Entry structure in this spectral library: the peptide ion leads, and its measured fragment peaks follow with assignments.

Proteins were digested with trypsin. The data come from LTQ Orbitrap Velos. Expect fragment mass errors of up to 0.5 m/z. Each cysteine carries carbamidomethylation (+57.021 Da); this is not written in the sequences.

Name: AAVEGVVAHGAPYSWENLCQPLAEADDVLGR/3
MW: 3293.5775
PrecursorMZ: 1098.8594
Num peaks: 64
559.31 8 y5
578.45 8 y11++
674.44 14 y6
722.65 9
745.41 31 y7
746.40 8 y7 iso1
836.02 9 y15++
874.43 37 y8
875.40 18 y8 iso1
891.51 9 b10
918.50 7
926.68 40 b18++
927.55 15
945.48 28 y9
946.44 12 y9 iso1
962.48 61 b11
963.46 29 b11 iso1
964.51 11
993.75 8 y17++
997.80 8
1006.67 18 b19++
1007.64 8
1025.26 10
1037.69 10
1058.53 10 y10
1061.83 11
1062.68 9
1069.74 9
1070.73 52 b20++
1071.59 30
1072.50 11
1080.44 8
1081.27 12
1082.45 16
1155.59 100 y11
1156.58 67 y11 iso1
1157.59 25
1158.61 10
1167.13 38 y20++
1168.27 24
1175.85 16 b22++
1178.57 10
1211.27 18 b23++
1212.18 16
1222.57 12 b13
1223.59 9 b13 iso1
1267.58 8
1275.88 12 b24++
1276.78 12
1283.61 25 y12
1284.68 15 y12 iso1
1310.91 7
1311.76 11
1368.87 7 b26++
1443.65 23 y13
1444.69 15 y13 iso1
1445.77 7
1476.04 18 b28++
1476.87 9
1496.77 7
1532.96 18
1533.79 13
1625.80 8
1852.95 7
How sure: 99%

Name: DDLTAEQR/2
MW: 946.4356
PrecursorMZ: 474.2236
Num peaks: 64
175.17 7 y1
185.09 5
231.07 8 b2
246.28 4
256.19 4
260.20 3
272.15 3
299.18 4
303.21 11 y2
304.20 3
316.17 6 a3
327.27 4
343.47 4
344.20 20 b3
345.21 4
355.23 3
356.29 4
357.24 4
358.30 4
359.29 13 y6++
373.27 4
399.31 5
400.30 4
412.31 4
414.31 5
415.31 5
416.40 3
417.33 3
421.41 4
427.29 14 b4-H2O
428.33 6
429.35 7
430.33 13
432.28 22 y3
433.38 4 y3 iso1
437.33 4
438.28 12
439.29 7
440.27 4
442.50 5
443.47 5
444.41 5
445.27 31 b4
446.33 6 b4 iso1
447.41 4
451.50 4
452.43 3
455.30 51
456.33 100
457.29 21
458.33 5
464.49 39
465.38 80 parent-H2O++
466.30 5
498.27 9 b5-H2O
503.30 51 y4
504.32 11 y4 iso1
516.18 7 b5
602.34 4
604.34 64 y5
605.33 15 y5 iso1
645.35 6 b6
717.43 16 y6
718.46 5 y6 iso1
How sure: 99%

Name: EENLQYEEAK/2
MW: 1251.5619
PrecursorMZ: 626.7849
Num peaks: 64
347.33 8 y3
355.17 20 b3-H2O
356.18 6
440.26 20
441.33 6
468.29 32 b4-H2O
469.26 7
476.31 19 y4
486.32 14 b4
498.39 5
528.34 5
551.35 5
554.54 6
556.60 11
561.48 6
564.40 7
565.42 6
566.46 5
567.39 9
569.38 5
570.37 5
572.49 6
573.49 9
574.39 7
577.43 11
578.50 6
579.47 8
580.48 8
581.38 11
582.39 13
583.37 10
587.53 5
588.61 6
589.45 9
590.41 11
591.42 13
592.37 9
593.42 13
594.46 8
596.09 26
597.15 14
598.17 6
599.10 5
600.03 9
603.11 7
604.09 8
605.05 8
607.47 30
608.43 59
609.39 100
610.39 23
616.61 37
617.51 29
618.44 15
639.37 55 y5
640.38 16 y5 iso1
750.47 6 y6-NH3
759.39 13 b6-H2O
760.38 8
767.40 43 y6
768.43 14 y6 iso1
880.51 7 y7
975.47 7
994.56 8 y8
How sure: 99%

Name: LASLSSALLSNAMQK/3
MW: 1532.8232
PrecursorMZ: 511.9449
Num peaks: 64
185.07 9 b2
275.16 10 y2
339.54 11
372.34 23 b8++
396.34 32 y7++
406.26 20 y3
419.85 11
425.39 9
428.84 67 b9++
448.36 10
452.59 10
463.42 14
467.37 8
472.38 34 b10++ or b5
474.37 8
475.31 11
476.26 7
477.30 15 y4
478.31 9
482.07 8
483.32 8
484.43 10
488.42 10 y9++
489.56 8
490.49 9
492.45 12
493.38 17
494.32 19
496.18 8
498.63 19
499.78 44
500.41 50
501.55 18
502.47 17
503.37 12
532.28 12
555.60 8
564.97 31 b12++
566.31 9
591.29 36 y5
592.36 8 y5 iso1
612.34 14
630.42 34 b7 or b13++
631.46 9
637.41 20
638.43 9
645.28 12
654.49 10
660.38 9
661.31 14 y6-NH3
666.59 29
675.20 23
675.95 18
678.31 100 y6
679.35 30 y6 iso1
685.58 8
694.54 28 b14++
725.40 24
743.33 53 b8
744.35 18 b8 iso1
791.34 28 y7
792.38 10 y7 iso1
838.46 7 b9-H2O
856.48 15 b9
How sure: 99%

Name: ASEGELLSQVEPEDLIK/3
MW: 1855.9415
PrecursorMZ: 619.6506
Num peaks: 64
357.88 20 y6++
387.26 10
444.23 21
474.27 18 b5
507.71 20
532.45 12
557.53 10
563.55 9
564.51 11
569.05 13
570.19 8
572.49 43 b11++
574.43 11
575.43 9
578.62 9
579.52 50 y10++
582.62 11
584.51 8
585.52 8
586.79 8
587.43 15 b6
588.48 8 b6 iso1
591.19 9
597.25 12
598.48 8
599.70 10
600.69 18
601.55 19
602.51 15
603.61 10
605.36 8
606.39 9
607.28 14
608.39 20
609.70 13
610.55 17
636.10 15 y11++
670.50 11
682.50 10
692.62 19 y12++
700.39 45 b7
701.47 19 b7 iso1
703.38 9
708.35 15
714.48 100 y6
715.47 37 y6 iso1
716.43 9
733.81 10
740.32 12
741.31 9
745.63 8
746.34 27
785.59 10 y14++
787.66 7
799.48 12 b15++
843.52 39 y7
844.55 18 y7 iso1
850.52 11
856.16 15 b16++
915.48 22 b9
916.44 7 b9 iso1
942.61 11 y8
1014.55 12 b10
1143.54 8 b11
How sure: 99%

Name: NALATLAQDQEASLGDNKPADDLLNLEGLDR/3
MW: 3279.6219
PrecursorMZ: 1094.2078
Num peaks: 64
460.34 13 y4
549.27 7
566.35 16 b6-H2O
567.48 8 b6-H2O iso1
584.45 10 b6
589.33 9 y5
638.41 11 b7-NH3
702.53 7 y6
721.23 8 y13++
816.50 21 y7
817.57 9 y7 iso1
842.02 12 y15++
842.79 8
899.63 8 y16++
928.26 36 y17++
929.36 25
930.65 8
984.82 13 y18++
1026.95 19
1027.95 16
1028.75 27
1029.72 10
1032.86 12 y29+++
1042.54 7 y9
1043.67 7
1063.52 17 y20++
1064.34 10
1076.61 10
1077.47 9
1155.50 7 b11
1157.70 8 y10
1192.80 11
1226.52 23 b12
1227.58 17 b12 iso1
1233.28 9 b24++
1249.92 35 y23++
1250.89 15
1304.99 11
1305.86 17
1313.86 43 y24++
1314.74 33
1341.02 10
1347.00 11 b26++
1347.75 8
1349.43 100 y25++
1350.29 76
1406.03 33 y26++
1406.73 17
1407.66 8
1409.73 7 b14-NH3
1411.94 8
1426.79 9 b14
1440.75 16 y13
1441.78 16 y13 iso1
1456.54 49 y27++
1457.37 37
1458.33 8
1483.45 17
1484.39 11
1492.01 51 y28++
1492.73 25
1493.36 11
1496.59 7 b29++
1549.04 9
How sure: 99%